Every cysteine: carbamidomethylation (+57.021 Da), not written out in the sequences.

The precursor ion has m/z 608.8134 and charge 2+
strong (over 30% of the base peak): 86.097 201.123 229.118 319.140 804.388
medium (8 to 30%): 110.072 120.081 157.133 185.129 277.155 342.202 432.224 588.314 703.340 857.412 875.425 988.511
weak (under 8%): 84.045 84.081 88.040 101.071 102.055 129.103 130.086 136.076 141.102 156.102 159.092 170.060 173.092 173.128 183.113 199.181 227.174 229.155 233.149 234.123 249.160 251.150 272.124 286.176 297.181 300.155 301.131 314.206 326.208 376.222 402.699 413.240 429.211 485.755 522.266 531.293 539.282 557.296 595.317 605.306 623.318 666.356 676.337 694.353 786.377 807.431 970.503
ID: DILATN(deam)GVIHY, high
Modified residues: deamidation on N6
Mass error: -1.1 ppm
Matched intensity: 82%
Bonds covered: 8 of 10
Protein: Transforming growth factor-beta-induced protein ig-h3 (TGFBI, Q15582)
Protein positions: 356-366
Species: Homo sapiens
Measured neutral mass: 1215.612 Da
Identified fragments: 86.097 imm(L/I), 88.040 a1+, 110.072 imm(H), 136.076 imm(Y), 157.133 internal-LA-CO, 173.092 internal-AT, 185.129 internal-LA, 199.181 internal-IL-CO, 201.123 a2+, 227.174 internal-IL, 229.118 b2+, 251.150 internal-IH, 272.124 internal-N(deam)GV, 286.176 internal-LAT, 301.131 y2-H2O+, 314.206 a3+, 319.140 y2+, 342.202 b3+, 402.699 y7++, 413.240 b4+, 429.211 y8-H2O++, 432.224 y3+, 485.755 y9-H2O++, 531.293 y4+, 588.314 y5+, 703.340 y6+, 786.377 y7-H2O+, 804.388 y7+, 857.412 y8-H2O+, 875.425 y8+, 970.503 y9-H2O+, 988.511 y9+

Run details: This one is from Homo sapiens. Conditions of this sample: material: lung tissue; clinical group: adjacent non-malignant lung tissue; method: nanoLC-MS/MS, Q Exactive Plus, data-dependent, label-free. Fragmentation type: HCD.